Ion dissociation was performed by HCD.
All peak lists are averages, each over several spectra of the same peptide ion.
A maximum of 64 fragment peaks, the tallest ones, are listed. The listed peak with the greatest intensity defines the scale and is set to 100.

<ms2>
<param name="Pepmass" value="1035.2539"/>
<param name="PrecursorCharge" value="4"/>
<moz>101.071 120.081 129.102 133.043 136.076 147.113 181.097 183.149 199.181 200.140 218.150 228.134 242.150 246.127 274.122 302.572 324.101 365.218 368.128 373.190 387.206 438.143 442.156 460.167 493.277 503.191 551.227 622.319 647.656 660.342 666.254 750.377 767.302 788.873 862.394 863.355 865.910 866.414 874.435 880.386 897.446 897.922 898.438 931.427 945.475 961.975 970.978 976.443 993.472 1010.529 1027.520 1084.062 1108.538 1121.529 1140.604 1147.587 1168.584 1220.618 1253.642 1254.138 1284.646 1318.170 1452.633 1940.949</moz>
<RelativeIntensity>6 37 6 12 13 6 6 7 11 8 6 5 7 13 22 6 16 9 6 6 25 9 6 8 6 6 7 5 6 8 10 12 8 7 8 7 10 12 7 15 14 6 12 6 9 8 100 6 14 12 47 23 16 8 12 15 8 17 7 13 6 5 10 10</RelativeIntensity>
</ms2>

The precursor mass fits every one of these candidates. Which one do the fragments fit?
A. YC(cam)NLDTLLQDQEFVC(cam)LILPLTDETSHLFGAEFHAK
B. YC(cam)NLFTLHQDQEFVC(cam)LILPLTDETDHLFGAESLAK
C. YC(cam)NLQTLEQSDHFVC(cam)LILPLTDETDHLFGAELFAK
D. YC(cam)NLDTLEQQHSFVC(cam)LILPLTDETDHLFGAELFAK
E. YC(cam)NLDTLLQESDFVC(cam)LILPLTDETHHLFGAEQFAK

Which one? E, YC(cam)NLDTLLQESDFVC(cam)LILPLTDETHHLFGAEQFAK. Matching the b and y ions to the spectrum gives 11 for A, 7 for B, 6 for C, 9 for D and 27 for E.

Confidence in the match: near certain
Identified fragments: 147.11 [y1] | 218.15 [y2] | 365.22 [y3] | 493.28 [y4] | 622.32 [y5] | 750.38 [y7] | 897.45 [y8] | 1010.53 [y9] | 1147.59 [y10] | 1284.65 [y11] | 865.91 [y15^2] | 1940.95 [y17] | 970.98 [y17^2] | 647.66 [y17^3] | 1027.52 [y18^2] | 1084.06 [y19^2] | 1140.60 [y20^2] | 1220.62 [y21^2] | 324.10 [b2] | 438.14 [b3] | 551.23 [b4] | 666.25 [b5] | 767.30 [b6] | 880.39 [b7] | 993.47 [b8] | 1121.53 [b9] | 1452.63 [b12] | 129.10 [y1-H2O] | 200.14 [y2-H2O] | 961.98 [y17-H2O^2] | 863.36 [b7-NH3] | 976.44 [b8-NH3] | 228.13 [NL internal] | 242.15 [LQ internal] | 246.13 [C(cam)L-CO internal] | 274.12 [C(cam)L internal] | 373.19 [VC(cam)L internal] | 387.21 [C(cam)LI internal] | 460.17 [QESD internal] | 503.19 [C(cam)NLD internal] | 101.07 [Q immonium] | 120.08 [F immonium] | 133.04 [C(cam) immonium] | 136.08 [Y immonium] | 866.41 [y15^2 M+1] | 898.44 [y8 M+1]